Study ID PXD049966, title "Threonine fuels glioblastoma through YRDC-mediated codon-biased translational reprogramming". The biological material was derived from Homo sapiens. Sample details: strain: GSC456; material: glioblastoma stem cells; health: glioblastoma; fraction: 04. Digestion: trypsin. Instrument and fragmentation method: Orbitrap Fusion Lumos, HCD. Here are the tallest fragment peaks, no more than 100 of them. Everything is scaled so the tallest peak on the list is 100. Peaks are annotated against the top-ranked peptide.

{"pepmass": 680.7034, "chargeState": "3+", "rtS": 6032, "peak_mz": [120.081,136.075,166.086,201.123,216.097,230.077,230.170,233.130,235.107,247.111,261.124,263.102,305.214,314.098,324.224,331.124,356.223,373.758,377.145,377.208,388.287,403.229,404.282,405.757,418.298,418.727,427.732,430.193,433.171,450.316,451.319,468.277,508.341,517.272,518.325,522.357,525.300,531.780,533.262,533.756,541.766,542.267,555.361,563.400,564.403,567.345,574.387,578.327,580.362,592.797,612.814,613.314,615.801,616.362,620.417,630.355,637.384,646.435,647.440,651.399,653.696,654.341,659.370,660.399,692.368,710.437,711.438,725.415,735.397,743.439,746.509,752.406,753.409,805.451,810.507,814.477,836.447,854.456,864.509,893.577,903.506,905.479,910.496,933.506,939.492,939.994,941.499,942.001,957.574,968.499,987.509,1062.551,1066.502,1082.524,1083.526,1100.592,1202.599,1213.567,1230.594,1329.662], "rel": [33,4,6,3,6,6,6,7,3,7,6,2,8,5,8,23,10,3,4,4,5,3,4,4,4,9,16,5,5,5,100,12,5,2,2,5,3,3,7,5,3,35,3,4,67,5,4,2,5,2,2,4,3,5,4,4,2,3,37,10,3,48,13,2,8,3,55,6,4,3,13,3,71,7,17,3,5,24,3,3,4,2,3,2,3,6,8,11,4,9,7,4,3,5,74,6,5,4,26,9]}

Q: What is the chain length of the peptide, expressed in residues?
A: The peptide has 12 residues.

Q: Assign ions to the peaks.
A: y1 at 451.319, y2 at 564.403, y3 at 711.438, y3++ at 356.223, y4 at 810.507, y4++ at 405.757, y5 at 957.574, b1 at 468.277, b2 at 525.300, b3 at 654.341, b4 at 753.409, b5 at 854.456, b6 at 968.499, b7 at 1083.526, b8 at 1230.594, b9 at 1329.662, y3-CH4SO at 647.440, y3-CH4SO++ at 324.224, y4-CH4SO at 746.509, y4-CH4SO++ at 373.758, y5-CH4SO at 893.577, b4-H2O at 735.397, b5-H2O at 836.447, b7-NH3 at 1066.502, b8-NH3 at 1213.567, a4 at 725.415, a8 at 1202.599, precursor-CH4SO+++ at 659.370, internal VT at 201.123, internal TN at 216.097, internal ND at 230.077, internal M[Oxidation]L-CO at 233.130, internal DF-CO at 235.107, internal VM[Oxidation] at 247.111, internal M[Oxidation]L at 261.124, internal DF at 263.102, internal TND at 331.124, internal NDF at 377.145, internal VTND at 430.193, immonium F at 120.081, immonium Y at 136.075, cleaved tag at 305.214

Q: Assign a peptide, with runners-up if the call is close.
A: [TMTpro]-YGEVTNDFVM[Oxidation]LK[TMTpro] (prob. 0.99)

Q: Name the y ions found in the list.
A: y1, y2, y3, y4 and y5.